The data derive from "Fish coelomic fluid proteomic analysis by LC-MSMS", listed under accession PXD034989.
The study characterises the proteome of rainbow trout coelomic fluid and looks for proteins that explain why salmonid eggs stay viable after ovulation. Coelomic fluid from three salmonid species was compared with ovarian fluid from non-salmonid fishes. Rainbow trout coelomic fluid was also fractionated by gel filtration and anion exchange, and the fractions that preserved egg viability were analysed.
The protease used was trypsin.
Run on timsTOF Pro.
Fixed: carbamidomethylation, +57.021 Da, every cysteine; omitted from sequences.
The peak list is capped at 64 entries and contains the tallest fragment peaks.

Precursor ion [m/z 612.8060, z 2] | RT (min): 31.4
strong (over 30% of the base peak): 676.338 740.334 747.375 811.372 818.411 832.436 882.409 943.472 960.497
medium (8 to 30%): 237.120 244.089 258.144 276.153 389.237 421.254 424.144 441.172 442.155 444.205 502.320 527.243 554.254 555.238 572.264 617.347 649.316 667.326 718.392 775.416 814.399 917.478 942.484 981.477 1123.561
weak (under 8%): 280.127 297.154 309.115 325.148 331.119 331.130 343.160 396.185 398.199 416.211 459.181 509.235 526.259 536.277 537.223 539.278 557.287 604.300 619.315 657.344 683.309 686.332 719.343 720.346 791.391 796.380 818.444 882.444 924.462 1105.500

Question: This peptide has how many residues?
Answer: Length: 11 residues.

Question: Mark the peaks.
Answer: y2 +EK 276.15, y3 +L 389.24, y4 +I 502.32, y5 +D 617.35, y6 +T 718.39, y7 +G 775.42, y8 +G 832.44, y9 +Q 960.50, y10 +Y 1123.56, y2-H2O 258.14, y9-H2O 942.48, y9-NH3 943.47, a2 237.12

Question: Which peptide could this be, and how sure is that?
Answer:
  TYQGGTDILEK (confidence 99%)
Probably mixed in: ENVAAGM[+15.9949]DFVR, charge 2, m/z 612.78; its peaks: b3 343.16, y3 421.25, y4 536.28, y6 740.33, y7 811.37, y8 882.41, y9 981.48